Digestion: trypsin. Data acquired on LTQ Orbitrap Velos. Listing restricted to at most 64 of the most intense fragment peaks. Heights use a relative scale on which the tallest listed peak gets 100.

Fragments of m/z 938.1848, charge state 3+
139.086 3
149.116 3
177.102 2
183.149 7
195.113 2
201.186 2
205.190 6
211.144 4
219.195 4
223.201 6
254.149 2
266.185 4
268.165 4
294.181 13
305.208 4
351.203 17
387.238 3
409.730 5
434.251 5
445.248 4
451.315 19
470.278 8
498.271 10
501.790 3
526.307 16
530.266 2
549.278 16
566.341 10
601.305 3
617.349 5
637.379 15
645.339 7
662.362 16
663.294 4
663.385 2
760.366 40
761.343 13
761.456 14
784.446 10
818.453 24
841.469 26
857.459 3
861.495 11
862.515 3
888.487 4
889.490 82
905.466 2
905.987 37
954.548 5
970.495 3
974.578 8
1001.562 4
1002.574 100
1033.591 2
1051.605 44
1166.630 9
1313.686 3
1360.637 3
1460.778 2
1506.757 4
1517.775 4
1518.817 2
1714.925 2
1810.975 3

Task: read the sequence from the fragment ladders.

Precursor: m/z 938.1848; charge: 3+; neutral mass: 2811.533 Da.

y ions read from the C-terminal end; the starting point is water plus a proton (19.018):
y1 451.315: +432.297 = K(+304.21)
y2 566.341: +115.026 = D
y3 637.379: +71.038 = A
y4 784.446: +147.067 = F
y5 841.469: +57.023 = G
y6 954.548: +113.079 = L/I
y7 1051.605: +97.057 = P
y8 1166.630: +115.025 = D
y9 1313.686: +147.056 = F
y11 1517.775: +204.089 = a gap consistent with F + G
Gap between the last y ion and the whole peptide (MH+): 1294.76 = a gap of unknown composition

b ions in order from the N-terminus, measured from a proton (1.007):
b1 434.251: +433.244 = E with the terminal +304.21
b2 549.278: +115.027 = D
b3 662.362: +113.084 = L/I
b? 818.453: +156.091 = a gap consistent with R, or G + V
b? 889.490: +71.037 = A
b? 1002.574: +113.084 = L/I

The complement of y 1517.775 lies 293.20 from b 1002.574: a gap of unknown composition

Sequence with mass gaps: (+304.21)-EDL<gap 156.091>AL<gap 293.20><gap 204.089>FDPLGFADK(+304.21). L is written for L/I.

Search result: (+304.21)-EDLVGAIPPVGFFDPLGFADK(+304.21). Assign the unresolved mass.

- VG: calculated 156.090, observed 156.091
- PPV: calculated 293.174, observed 293.20
- GF: calculated 204.090, observed 204.089
Its calculated mass is 2811.531 Da, and the precursor gives 2811.533.

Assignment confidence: very strong, 99%
Peak annotations:
- 183.15: internal IP-CO
- 195.11: internal PP
- 211.14: internal IP
- 254.15: internal PVG
- 268.17: internal PLG
- 294.18: internal PPV
- 351.20: internal PPVG
- 434.25: b1
- 451.32: y1
- 498.27: internal PPVGF
- 526.31: y7²⁺
- 549.28: b2
- 566.34: y2
- 637.38: y3
- 645.34: internal PPVGFF
- 662.36: b3
- 784.45: y4
- 818.45: b5
- 841.47: y5
- 857.46: y13²⁺
- 861.50: a6
- 889.49: b6
- 905.99: y14²⁺
- 954.55: y6
- 974.58: a7
- 1002.57: b7
- 1033.59: y7-H2O
- 1051.61: y7
- 1166.63: y8
- 1313.69: y9
- 1460.78: y10
- 1517.78: y11
- 1810.98: y14